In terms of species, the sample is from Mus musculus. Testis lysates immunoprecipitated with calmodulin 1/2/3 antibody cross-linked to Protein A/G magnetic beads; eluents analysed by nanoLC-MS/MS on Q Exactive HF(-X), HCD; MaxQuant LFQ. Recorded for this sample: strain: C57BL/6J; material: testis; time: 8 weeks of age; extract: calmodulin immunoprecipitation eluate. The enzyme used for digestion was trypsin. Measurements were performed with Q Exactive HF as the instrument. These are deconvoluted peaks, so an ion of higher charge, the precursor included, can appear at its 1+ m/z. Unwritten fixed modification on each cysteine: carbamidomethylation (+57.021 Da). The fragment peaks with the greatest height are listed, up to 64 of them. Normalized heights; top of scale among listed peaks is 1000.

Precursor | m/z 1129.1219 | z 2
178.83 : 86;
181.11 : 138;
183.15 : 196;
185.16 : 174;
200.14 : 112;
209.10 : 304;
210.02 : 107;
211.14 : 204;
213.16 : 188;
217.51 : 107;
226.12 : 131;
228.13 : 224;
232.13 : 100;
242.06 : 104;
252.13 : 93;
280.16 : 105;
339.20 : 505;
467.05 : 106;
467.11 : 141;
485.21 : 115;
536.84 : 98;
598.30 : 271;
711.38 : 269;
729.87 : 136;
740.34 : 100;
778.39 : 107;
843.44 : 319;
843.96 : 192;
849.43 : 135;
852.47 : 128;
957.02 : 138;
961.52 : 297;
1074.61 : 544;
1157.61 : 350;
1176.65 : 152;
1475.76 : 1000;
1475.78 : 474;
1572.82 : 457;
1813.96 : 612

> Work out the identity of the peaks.
232.13 is y_2 | 209.10 is b_2 | 485.21 is b_4 | 598.30 is b_5 | 711.38 is b_6 | 961.52 is b_8 | 1074.61 is b_9 | 1475.76 is b_13 | 1572.82 is b_14 | 843.44 is b_15^2+ | 1813.96 is b_16 | 957.02 is b_17^2+ | 729.87 is b_13-NH3^2+ | 778.39 is b_14-NH3^2+ | 181.11 is a_2 | 183.15 is internal PL-CO | 185.16 is internal VL-CO | 200.14 is internal QV-CO | 211.14 is internal PL | 213.16 is internal VL | 228.13 is internal QV | 339.20 is internal PLQ

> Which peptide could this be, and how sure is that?
HAFEIIHLLTGENPLQVLVN (confidence 99%)

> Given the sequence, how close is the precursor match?
The theoretical m/z is 1129.1206, which gives an error of +1.1 ppm.

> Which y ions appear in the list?
y2.

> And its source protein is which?
Small ribosomal subunit protein uS7 (Rps5, P97461), residues 95 to 114.